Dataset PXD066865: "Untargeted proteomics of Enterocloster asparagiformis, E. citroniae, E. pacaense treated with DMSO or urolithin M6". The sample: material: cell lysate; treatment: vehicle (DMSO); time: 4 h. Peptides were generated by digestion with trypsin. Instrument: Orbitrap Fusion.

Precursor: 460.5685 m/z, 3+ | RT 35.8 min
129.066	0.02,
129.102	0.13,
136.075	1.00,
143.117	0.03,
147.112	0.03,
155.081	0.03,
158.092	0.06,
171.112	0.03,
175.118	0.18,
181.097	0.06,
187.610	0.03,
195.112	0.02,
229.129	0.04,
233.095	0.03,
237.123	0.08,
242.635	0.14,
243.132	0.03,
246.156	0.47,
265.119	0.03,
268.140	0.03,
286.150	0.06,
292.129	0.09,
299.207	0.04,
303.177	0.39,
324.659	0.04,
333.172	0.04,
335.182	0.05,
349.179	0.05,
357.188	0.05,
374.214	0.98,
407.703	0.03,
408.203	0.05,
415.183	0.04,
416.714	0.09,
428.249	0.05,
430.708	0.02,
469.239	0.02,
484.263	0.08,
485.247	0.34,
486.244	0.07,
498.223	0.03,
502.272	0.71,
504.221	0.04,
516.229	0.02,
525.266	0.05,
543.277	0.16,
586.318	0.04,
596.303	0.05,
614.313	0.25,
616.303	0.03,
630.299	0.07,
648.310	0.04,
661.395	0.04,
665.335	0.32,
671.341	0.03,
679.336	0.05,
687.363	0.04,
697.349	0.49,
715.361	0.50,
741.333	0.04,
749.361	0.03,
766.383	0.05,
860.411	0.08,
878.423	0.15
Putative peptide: KAVEDATYQAGAR, probability 99%
PTMs: none; Calculated monoisotopic mass: 1378.6841 Da; Error: -0.3 ppm; Matched intensity: 85%; Cleavages seen: 10 of 12; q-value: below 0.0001; Precursor neutral mass: 1378.684 Da; Stretches of unproven order: K1-V3
Explained peaks: [(175.118, "y(1) +R"), (246.156, "y(2) +A"), (303.177, "y(3) +G"), (374.214, "y(4) +A"), (187.610, "y(4)(2+)"), (502.272, "y(5) +Q"), (665.335, "y(6) +Y"), (333.172, "y(6)(2+)"), (766.383, "y(7) +T"), (299.207, "b(3) +KAV"), (428.249, "b(4) +E"), (543.277, "b(5) +D"), (614.313, "b(6) +A"), (715.361, "b(7) +T"), (878.423, "b(8) +Y"), (158.092, "y(1)-17"), (229.129, "y(2)-17"), (286.150, "y(3)-17"), (357.188, "y(4)-17"), (485.247, "y(5)-17"), (648.310, "y(6)-17"), (324.659, "y(6)-17(2+)"), (749.361, "y(7)-17"), (525.266, "b(5)-18"), (596.303, "b(6)-18"), (697.349, "b(7)-18"), (349.179, "b(7)-18(2+)"), (860.411, "b(8)-18"), (430.708, "b(8)-18(2+)"), (586.318, "a(6)"), (687.363, "a(7)"), (129.066, "AG internal"), (143.117, "AV-28 internal"), (171.112, "AV internal"), (237.123, "TY-28 internal"), (265.119, "TY internal"), (292.129, "YQ internal"), (415.183, "AVED internal"), (136.075, "immonium Y")]